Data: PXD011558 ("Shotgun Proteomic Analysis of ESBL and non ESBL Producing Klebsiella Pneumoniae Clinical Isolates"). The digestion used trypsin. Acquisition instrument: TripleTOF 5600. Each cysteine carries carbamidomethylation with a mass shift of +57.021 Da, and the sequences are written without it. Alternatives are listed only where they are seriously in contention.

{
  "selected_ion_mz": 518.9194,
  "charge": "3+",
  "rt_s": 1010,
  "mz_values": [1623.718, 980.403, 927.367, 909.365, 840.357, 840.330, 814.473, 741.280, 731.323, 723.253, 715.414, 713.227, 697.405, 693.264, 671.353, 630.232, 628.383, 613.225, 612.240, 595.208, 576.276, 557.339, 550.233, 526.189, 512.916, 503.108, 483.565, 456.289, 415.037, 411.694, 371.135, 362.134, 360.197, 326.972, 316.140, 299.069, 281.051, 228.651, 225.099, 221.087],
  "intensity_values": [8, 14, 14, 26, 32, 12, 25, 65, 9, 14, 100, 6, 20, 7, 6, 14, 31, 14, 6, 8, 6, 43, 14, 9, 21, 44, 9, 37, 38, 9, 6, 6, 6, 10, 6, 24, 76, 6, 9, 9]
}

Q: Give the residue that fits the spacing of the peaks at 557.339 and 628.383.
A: The gap is 71.044, which matches alanine (A), residue mass 71.037.

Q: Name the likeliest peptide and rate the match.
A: SHADDSQVSATPLAR
Certainty: 0.99

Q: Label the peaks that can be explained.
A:
- b2, 225.099
- y4^2, 228.651
- b7-H2O^2, 362.134
- b7^2, 371.135
- y4, 456.289
- precursor-H2O^3, 512.916
- b5, 526.189
- b11^2, 550.233
- y5, 557.339
- b6-H2O, 595.208
- b6, 613.225
- y6, 628.383
- y7-H2O, 697.405
- y7, 715.414
- b7-H2O, 723.253
- b7, 741.280
- y8, 814.473
- b8, 840.357
- b9-H2O, 909.365
- b9, 927.367
- b10-H2O, 980.403

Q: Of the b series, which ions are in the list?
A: b2, b5, b6, b7, b8, b9 and b11.

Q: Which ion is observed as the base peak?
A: What appears at m/z 715.414 is y7, namely the last 7 residues (SATPLAR), charge 1+.

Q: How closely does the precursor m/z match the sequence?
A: Against the calculated m/z of 518.9217, the error is -4.5 ppm.